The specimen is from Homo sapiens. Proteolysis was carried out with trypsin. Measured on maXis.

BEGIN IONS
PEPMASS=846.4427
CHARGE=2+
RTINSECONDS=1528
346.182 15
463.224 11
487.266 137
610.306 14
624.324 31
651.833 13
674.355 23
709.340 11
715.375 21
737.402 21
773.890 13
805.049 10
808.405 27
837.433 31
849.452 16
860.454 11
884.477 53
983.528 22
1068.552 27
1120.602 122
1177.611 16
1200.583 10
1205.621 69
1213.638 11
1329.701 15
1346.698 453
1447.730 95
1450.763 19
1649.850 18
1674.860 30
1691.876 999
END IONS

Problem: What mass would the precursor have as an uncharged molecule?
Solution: 1690.871 Da = 2 × (m/z − 1.00728).

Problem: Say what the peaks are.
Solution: 487.266 y4; 624.324 y5; 737.402 y6; 884.477 y7; 983.528 y8; 1120.602 y9; 1346.698 y11; 1447.730 y12; 346.182 b3; 709.340 b6; 808.405 b7; 1068.552 b9; 1205.621 b10; 651.833 b11++; 715.375 y12-H2O++; 1177.611 a10; 837.433 parent-H2O++; 1691.876 parent

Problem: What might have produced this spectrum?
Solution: {"MLTPEHVFIHPGWK": 0.99}

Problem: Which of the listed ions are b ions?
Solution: b3, b6, b7, b9, b10 and b11.

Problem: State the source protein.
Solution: Complement C1s subcomponent (C1S, P09871), residues 502 to 515.